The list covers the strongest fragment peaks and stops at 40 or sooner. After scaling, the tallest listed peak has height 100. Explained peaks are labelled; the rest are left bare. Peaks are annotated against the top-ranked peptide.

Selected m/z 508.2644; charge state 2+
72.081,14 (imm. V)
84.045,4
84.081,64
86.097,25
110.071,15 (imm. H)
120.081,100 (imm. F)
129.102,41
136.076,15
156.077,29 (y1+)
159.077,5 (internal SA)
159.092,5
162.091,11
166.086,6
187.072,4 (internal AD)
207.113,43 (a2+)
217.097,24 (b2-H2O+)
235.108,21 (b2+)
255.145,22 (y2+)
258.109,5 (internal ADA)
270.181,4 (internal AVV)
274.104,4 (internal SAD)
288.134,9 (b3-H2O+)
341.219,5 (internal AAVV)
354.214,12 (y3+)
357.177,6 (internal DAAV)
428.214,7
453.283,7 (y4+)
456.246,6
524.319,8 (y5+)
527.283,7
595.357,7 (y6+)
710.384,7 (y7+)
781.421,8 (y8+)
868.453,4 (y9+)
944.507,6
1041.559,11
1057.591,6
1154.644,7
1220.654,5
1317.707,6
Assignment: FSADAAVVVH 0.99
Mods: none | Theoretical neutral mass: 1014.5134 Da | Mass error: +0.8 ppm | Intensity explained: 61% | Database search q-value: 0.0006 | Species: Homo sapiens | Precursor neutral mass: 1014.514 Da

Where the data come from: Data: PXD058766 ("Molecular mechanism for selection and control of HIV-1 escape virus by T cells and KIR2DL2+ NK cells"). Organisms in this study: Homo sapiens and Human immunodeficiency virus 1. Recorded for this sample: strain: CD4.221-C*12:02; material: B lymphoblastoid cells; treatment: HIV-1 NL4-3 PolV472A infection; genotype: virus Pol V472A mutant; time: 3 days post infection; extract: HLA class I peptides (W6/32 immunoprecipitation); fraction: even fraction pool. The workflow contained no protease digestion step. Tandem mass spectra were obtained on Q Exactive HF.